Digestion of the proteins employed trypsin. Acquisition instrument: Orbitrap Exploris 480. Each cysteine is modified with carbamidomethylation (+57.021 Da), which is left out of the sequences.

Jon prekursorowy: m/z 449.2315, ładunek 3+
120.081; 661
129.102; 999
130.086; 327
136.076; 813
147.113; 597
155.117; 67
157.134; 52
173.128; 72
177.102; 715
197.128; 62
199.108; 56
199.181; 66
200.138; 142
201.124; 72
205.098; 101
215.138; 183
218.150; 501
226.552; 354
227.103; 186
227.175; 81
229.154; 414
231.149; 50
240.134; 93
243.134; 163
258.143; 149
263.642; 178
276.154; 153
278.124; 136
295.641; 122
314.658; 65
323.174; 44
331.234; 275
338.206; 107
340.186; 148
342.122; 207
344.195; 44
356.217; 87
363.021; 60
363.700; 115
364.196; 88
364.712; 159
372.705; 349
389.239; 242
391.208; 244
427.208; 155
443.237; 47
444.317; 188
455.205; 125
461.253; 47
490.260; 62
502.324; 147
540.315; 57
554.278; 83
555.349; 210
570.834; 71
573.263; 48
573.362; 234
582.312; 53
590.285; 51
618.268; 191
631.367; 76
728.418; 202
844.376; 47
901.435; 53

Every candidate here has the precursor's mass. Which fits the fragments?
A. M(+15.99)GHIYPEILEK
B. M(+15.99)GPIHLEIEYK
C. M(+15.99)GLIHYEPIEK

The answer is A. A count of matched b and y ions gives 11 for A, 1 for B and 3 for C.

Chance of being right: 99%
Fragment assignments: y1-H2O 129.10 | y1-NH3 130.09 | imm(Y) 136.08 | y1 147.11 | y2-H2O 258.14 | y2 276.15 | b3-CH4SO 278.12 | internal EIL-H2O 338.21 | internal PEI 340.19 | b3 342.12 | internal EIL 356.22 | y6 2+ 364.71 | y3 389.24 | b4-CH4SO 391.21 | a4 427.21 | b4 455.21 | y4 502.32 | internal PEILE 582.31 | b5 618.27 | y5 631.37 | y6 728.42 | b7 844.38